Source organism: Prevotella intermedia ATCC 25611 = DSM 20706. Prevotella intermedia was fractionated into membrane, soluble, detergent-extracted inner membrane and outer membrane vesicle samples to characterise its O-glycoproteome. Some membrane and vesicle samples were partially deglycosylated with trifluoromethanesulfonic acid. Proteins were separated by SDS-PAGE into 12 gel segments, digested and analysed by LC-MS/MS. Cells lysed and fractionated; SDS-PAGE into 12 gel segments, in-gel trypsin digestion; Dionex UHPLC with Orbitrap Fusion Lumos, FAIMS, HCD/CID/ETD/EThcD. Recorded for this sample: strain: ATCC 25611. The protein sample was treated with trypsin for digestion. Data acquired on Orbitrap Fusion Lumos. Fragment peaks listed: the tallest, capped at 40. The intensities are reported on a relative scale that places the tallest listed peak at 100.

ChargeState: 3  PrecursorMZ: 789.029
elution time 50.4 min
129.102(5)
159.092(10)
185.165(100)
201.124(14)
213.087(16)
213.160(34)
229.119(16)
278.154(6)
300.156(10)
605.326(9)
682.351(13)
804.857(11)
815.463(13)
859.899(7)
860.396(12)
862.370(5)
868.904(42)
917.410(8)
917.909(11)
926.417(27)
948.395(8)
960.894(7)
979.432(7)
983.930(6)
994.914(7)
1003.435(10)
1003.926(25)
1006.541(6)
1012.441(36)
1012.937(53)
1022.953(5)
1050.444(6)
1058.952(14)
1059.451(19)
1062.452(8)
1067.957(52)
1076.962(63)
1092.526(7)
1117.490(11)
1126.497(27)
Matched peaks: 605.326 -> y(6), 815.463 -> y(8) +PL, 926.417 -> y(16)^2, 983.930 -> y(17)^2 +D, 1012.441 -> y(18)^2 +G, 1076.962 -> y(19)^2 +E, 1126.497 -> y(20)^2 +V, 213.160 -> b(2) +IV, 129.102 -> y(1)-H2O, 917.410 -> y(16)-H2O^2, 917.909 -> y(16)-NH3^2, 1003.435 -> y(18)-H2O^2, 1003.926 -> y(18)-NH3^2, 1067.957 -> y(19)-H2O^2, 1117.490 -> y(20)-H2O^2, 185.165 -> a(2), 201.124 -> int LS, 229.119 -> int VE, 1012.937 -> y(18)^2+i
Proposed sequence: IVEGDDGC(cam)LYIYNPLSGLNSK with a calcium ion in place of two protons (+37.947 Da); the site is not settled [40%] or something unlisted [60%]
Measured neutral mass: 2364.065 Da